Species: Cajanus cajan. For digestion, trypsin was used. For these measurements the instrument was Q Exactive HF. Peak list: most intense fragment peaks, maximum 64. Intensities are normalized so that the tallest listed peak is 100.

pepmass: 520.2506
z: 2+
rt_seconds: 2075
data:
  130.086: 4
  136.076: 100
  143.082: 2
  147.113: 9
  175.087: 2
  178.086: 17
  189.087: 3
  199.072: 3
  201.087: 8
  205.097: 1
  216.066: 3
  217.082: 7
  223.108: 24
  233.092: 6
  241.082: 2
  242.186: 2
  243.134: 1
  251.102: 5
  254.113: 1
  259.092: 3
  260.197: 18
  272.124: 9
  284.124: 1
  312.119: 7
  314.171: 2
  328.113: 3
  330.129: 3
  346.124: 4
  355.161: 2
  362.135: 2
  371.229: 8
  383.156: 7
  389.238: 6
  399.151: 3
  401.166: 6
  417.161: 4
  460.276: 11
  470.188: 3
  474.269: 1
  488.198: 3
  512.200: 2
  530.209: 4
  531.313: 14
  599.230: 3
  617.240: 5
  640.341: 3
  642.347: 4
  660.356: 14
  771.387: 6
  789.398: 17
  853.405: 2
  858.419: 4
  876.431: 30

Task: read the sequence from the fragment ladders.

Precursor at m/z 520.2506 and 2+, hence neutral mass 1038.487 Da.

Stepping through the y ions from the C-terminus, beginning from water plus a proton (19.018):
y1 147.113: +128.095 = K
y2 260.197: +113.084 = L/I
y3 389.238: +129.041 = E
y4 460.276: +71.038 = A
y5 531.313: +71.037 = A
y6 660.356: +129.043 = E
y7 789.398: +129.042 = E
y8 876.431: +87.033 = S
Last y ion to whole peptide (MH+): 163.06 = Y

We match the spectrum to YSEEAAELK, calculated mass 1038.487 Da. Caveat: nothing in these steps tells L from I.

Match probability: 99%
Labelled peaks: 136.076 is imm. Y; 876.431 is y8; 223.108 is a2; 260.197 is y2; 789.398 is y7; 660.356 is y6; 531.313 is y5; 460.276 is y4; 272.124 is int EAA; 147.113 is y1; 201.087 is int EA; 371.229 is y3-H2O; 217.082 is int SE; 312.119 is int EEA-H2O; 233.092 is b2-H2O; 771.387 is y7-H2O; 401.166 is int EEAA; 389.238 is y3; 251.102 is b2; 130.086 is y1-NH3; 642.347 is y6-H2O; 346.124 is int SEE; 417.161 is int SEEA; 858.419 is y8-H2O; 199.072 is int SE-H2O; 189.087 is int SE-CO; 259.092 is int EE; 330.129 is int EEA; 328.113 is int SEE-H2O; 241.082 is int EE-H2O; 362.135 is b3-H2O; 143.082 is int AA; 242.186 is y2-H2O; 314.171 is int AEL; 254.113 is int EAA-H2O; 243.134 is int EL